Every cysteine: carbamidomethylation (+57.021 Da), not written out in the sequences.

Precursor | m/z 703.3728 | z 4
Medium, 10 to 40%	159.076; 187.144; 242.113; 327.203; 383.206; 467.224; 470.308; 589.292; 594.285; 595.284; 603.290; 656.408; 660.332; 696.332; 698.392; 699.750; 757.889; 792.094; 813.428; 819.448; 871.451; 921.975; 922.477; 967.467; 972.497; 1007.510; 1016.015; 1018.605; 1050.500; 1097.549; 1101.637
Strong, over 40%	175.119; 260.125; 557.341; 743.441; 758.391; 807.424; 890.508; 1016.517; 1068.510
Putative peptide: TGTITTFKDAHNM[Oxidation]KVMKFSVSPVVR
Confidence in the match: 45%
Other possibilities: TGTITTFKDAHNMKVM[Oxidation]KFSVSPVVR, 40%
The peaks do not settle the modification site.
Organism: Drosophila melanogaster
Observed mass: 2809.462 Da
Peak annotations under the best match:
159.076 b2
175.119 y1
242.113 b3-H2O
260.125 b3
470.308 y4
557.341 y5
656.408 y6
743.441 y7
813.428 y21 3+
819.448 y14 2+
890.508 y8
972.497 y17-NH3 2+
1018.605 y9
Probable second peptide in the scan: VDYNRVGYTHLYSTTQVSVRPLEHTQYER, 5+, precursor 703.15. Ions: y3 467.224, y4 595.284, y5 696.332, b8 967.467, b9 1068.510

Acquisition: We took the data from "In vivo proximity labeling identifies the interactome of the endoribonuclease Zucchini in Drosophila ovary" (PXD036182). The analysed material came from Drosophila melanogaster. Sample conditions: material: ovary; genotype: transgenic Zucchini-TurboID; treatment: bait: Zucchini-TurboID; extract: streptavidin-enriched biotinylated peptides. The peptides result from digestion with trypsin. Spectra were acquired by HCD fragmentation; the instrument was Orbitrap Eclipse.